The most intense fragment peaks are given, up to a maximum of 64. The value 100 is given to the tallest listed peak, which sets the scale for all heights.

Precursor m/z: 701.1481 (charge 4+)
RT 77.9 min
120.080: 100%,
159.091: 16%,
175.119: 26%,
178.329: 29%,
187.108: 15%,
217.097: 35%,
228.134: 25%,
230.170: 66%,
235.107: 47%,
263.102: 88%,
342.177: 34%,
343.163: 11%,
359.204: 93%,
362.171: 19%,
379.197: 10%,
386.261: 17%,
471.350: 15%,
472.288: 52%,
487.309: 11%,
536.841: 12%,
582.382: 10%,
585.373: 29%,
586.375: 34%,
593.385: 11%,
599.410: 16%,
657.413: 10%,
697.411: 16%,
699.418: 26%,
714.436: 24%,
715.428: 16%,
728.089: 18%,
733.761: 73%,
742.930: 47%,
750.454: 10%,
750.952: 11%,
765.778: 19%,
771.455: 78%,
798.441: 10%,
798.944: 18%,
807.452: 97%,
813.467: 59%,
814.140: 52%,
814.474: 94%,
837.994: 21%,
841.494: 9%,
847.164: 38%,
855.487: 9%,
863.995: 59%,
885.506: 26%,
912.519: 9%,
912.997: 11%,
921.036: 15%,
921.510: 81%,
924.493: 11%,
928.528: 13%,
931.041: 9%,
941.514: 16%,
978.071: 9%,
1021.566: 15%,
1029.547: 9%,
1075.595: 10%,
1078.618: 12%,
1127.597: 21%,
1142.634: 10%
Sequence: FDVQLK[TMT6plex]DLEK[TMT6plex]WQNNLLPSR 0.99
Monoisotopic mass: 2800.5641 Da
Intensity explained: 79%
Protein: Small ribosomal subunit protein uS8 (RPS15A, P62244)
Protein positions: 79-97
Precursor neutral mass: 2800.563 Da
Assignments:
120.080: 100% immonium F,
159.091: 16% immonium W,
175.119: 26% y1,
178.329: 29% ?,
187.108: 15% ?,
217.097: 35% ?,
228.134: 25% y4-17^2,
230.170: 66% intact tag,
235.107: 47% a2,
263.102: 88% b2,
342.177: 34% y3-17,
343.163: 11% internal DVQ,
359.204: 93% y3,
362.171: 19% b3,
379.197: 10% ?,
386.261: 17% ?,
471.350: 15% internal LK[TMT6plex],
472.288: 52% y4,
487.309: 11% internal EK[TMT6plex],
536.841: 12% ?,
582.382: 10% ?,
585.373: 29% y5,
586.375: 34% internal LK[TMT6plex]D,
593.385: 11% ?,
599.410: 16% internal QLK[TMT6plex],
657.413: 10% ?,
697.411: 16% ?,
699.418: 26% y6,
714.436: 24% internal QLK[TMT6plex]D,
715.428: 16% ?,
728.089: 18% ?,
733.761: 73% y14^3,
742.930: 47% y10^2,
750.454: 10% ?,
750.952: 11% ?,
765.778: 19% ?,
771.455: 78% y15^3,
798.441: 10% y11-18^2,
798.944: 18% y11-17^2,
807.452: 97% y11^2,
813.467: 59% ?,
814.140: 52% y16^3,
814.474: 94% y16^3 iso1,
837.994: 21% b10^2,
841.494: 9% ?,
847.164: 38% y17^3,
855.487: 9% y12-17^2,
863.995: 59% y12^2,
885.506: 26% y18^3,
912.519: 9% ?,
912.997: 11% y13-17^2,
921.036: 15% ?,
921.510: 81% y13^2,
924.493: 11% y8-17,
928.528: 13% ?,
931.041: 9% b11^2,
941.514: 16% y8,
978.071: 9% ?,
1021.566: 15% ?,
1029.547: 9% ?,
1075.595: 10% b7,
1078.618: 12% ?,
1127.597: 21% y9,
1142.634: 10% ?

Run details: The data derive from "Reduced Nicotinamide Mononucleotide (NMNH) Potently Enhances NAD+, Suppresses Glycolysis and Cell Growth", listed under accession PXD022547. Organism: Homo sapiens. Experimental condition: material: cultured cells. The digest was prepared with trypsin. Instrument used: Orbitrap Fusion Lumos. Fragmentation used: HCD.